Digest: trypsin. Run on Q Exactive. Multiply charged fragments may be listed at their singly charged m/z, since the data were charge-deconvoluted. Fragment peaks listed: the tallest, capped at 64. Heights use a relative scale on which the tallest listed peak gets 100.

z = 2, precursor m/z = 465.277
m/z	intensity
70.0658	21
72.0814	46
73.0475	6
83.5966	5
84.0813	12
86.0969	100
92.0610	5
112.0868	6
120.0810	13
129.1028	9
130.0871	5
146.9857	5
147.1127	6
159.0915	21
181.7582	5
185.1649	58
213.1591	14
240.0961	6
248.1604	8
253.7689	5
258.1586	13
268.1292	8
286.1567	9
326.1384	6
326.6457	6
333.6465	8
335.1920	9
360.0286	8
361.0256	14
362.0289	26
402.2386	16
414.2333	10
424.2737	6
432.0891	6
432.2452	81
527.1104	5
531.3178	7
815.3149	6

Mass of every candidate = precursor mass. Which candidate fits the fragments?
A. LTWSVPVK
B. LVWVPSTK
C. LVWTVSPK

Choice B, LVWVPSTK. b and y ions that find a matching peak: 1 for A, 6 for B and 3 for C.

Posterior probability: 99%
Fragment assignments:
Imm-P	70.0658
Imm-V	72.0814
Imm-K-17	84.0813
Imm-L/I	86.0969
y1-18	129.1028
y1-17	130.0871
y1	147.1127
Imm-W	159.0915
a2	185.1649
b2	213.1591
y2	248.1604
VW-28 internal	258.1586
VW internal	286.1567
y3	335.1920
y4-18	414.2333
y4	432.2452
y5	531.3178